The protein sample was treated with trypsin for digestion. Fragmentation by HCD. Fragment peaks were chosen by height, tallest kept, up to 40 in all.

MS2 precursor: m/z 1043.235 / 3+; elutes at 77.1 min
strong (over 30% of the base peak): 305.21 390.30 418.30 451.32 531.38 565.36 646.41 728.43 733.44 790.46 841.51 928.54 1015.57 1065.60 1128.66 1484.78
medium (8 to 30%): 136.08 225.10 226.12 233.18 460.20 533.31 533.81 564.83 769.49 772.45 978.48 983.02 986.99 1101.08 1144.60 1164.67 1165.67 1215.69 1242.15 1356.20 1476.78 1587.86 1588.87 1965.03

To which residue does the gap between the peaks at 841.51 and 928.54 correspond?
Gap of 87.03 observed, consistent with residue mass 87.03 for serine (S).

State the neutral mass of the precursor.
M = (m/z − 1.00728) × 3 = 3126.683 Da.

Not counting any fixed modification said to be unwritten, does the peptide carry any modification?
Yes. Reportable: a TMTpro tag on the N-terminus and a TMTpro tag on K23.

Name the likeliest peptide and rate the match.
[TMTpro]-IIDSGPQLSGSLDYNVVHSLYNK[TMTpro]
Confidence: firm, 99%

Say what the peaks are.
136.08: imm. Y
225.10: int HS
226.12: int PQ
305.21: whole tag
390.30: a1
418.30: b1
451.32: y1
531.38: b2
533.31: y6²⁺
533.81: y6²⁺ M+1
565.36: y2
646.41: b3
728.43: y3
733.44: b4
772.45: b5-H2O
790.46: b5
841.51: y4
928.54: y5
1015.57: b7
1065.60: y6
1128.66: b8
1164.67: y7
1165.67: y7 M+1
1215.69: b9
1587.86: b13
1588.87: b13 M+1

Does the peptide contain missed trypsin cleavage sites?
Missed sites: 0.